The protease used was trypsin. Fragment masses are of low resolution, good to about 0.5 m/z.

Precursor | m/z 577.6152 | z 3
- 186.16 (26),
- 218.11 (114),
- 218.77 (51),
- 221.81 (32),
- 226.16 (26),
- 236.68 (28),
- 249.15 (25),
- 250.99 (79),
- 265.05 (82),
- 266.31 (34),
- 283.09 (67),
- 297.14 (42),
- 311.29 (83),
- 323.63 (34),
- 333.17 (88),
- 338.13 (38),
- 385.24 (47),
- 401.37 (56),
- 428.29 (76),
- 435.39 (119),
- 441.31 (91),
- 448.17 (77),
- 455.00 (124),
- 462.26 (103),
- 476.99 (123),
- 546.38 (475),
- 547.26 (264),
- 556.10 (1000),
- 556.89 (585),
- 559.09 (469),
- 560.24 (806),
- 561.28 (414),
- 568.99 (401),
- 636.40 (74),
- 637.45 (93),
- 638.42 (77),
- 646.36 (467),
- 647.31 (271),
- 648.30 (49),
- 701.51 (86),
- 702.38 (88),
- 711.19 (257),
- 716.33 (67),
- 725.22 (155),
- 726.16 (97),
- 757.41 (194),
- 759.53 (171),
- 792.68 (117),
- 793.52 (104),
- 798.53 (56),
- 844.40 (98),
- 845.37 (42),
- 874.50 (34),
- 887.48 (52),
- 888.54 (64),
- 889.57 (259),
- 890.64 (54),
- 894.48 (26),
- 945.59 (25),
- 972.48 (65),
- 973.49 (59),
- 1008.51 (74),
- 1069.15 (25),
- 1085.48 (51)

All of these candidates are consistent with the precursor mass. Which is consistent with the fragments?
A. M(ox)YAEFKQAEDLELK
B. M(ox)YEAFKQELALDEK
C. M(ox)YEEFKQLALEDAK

Answer: C

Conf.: confident
What each peak is:
y2 218.11
a2 283.09
y3 333.17
y8-H2O++ 435.39
y4 462.26
y11-H2O++ 637.45
y6 646.36
y12++ 711.19
b5 716.33
b12++ 757.41
y7 759.53
y13++ 792.68
b6 844.40
b6 isotope 845.37
y8 887.48
b7 972.48
b8 1085.48